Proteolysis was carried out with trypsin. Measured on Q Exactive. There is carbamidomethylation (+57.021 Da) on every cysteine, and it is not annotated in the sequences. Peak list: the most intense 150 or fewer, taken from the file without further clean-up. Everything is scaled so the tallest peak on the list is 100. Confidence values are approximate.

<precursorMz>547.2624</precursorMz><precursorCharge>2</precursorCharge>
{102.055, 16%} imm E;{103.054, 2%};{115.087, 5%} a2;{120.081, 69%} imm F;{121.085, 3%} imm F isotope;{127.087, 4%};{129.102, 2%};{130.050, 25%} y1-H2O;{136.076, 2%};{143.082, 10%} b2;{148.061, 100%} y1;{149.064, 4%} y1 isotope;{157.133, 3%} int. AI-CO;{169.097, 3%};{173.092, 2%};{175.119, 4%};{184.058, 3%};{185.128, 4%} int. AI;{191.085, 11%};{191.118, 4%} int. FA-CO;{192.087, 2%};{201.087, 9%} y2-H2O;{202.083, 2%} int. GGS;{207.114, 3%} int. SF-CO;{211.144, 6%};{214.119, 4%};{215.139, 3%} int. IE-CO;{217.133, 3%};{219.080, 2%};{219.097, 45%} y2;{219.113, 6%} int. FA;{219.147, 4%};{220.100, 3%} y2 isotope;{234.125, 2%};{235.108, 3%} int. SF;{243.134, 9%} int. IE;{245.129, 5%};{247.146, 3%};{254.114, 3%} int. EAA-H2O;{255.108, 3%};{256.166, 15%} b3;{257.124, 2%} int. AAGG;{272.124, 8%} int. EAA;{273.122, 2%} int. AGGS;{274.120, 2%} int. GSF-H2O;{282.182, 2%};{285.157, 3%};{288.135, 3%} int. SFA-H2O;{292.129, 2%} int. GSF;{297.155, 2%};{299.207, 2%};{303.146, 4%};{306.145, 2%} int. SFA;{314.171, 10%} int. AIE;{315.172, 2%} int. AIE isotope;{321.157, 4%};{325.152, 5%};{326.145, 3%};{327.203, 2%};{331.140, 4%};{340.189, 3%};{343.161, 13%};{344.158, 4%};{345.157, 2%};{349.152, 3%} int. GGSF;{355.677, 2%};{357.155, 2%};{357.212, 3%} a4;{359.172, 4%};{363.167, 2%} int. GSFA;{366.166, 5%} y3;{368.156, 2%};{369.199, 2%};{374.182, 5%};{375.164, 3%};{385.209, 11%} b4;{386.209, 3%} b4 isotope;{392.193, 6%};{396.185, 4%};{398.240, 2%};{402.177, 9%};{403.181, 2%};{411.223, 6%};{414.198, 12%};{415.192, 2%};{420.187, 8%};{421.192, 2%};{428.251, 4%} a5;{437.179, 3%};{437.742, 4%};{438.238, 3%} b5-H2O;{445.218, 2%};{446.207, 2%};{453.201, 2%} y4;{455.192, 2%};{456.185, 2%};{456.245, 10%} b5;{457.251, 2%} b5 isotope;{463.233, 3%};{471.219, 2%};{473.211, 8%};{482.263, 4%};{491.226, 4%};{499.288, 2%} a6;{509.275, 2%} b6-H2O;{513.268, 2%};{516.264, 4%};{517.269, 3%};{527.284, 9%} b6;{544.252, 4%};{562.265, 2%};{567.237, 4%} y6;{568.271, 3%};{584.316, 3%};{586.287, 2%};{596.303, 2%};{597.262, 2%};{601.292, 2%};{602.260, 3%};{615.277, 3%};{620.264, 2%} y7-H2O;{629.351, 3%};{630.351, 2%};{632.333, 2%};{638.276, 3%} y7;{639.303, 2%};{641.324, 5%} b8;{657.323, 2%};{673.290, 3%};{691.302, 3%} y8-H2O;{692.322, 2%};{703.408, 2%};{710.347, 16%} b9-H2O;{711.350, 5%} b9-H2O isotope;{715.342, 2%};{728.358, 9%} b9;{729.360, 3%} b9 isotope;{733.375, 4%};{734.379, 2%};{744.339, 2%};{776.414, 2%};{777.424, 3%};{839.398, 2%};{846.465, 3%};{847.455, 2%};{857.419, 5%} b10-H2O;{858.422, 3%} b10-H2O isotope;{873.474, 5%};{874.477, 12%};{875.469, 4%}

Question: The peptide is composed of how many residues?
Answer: Residues: 12.

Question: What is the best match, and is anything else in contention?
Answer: AAIEAAGGSFAE
How sure: 99%
Other candidates: n/a

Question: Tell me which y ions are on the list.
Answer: y1, y2, y3, y4, y6 and y7.

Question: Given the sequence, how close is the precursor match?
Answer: The error is +1.4 ppm relative to the theoretical m/z of 547.2617.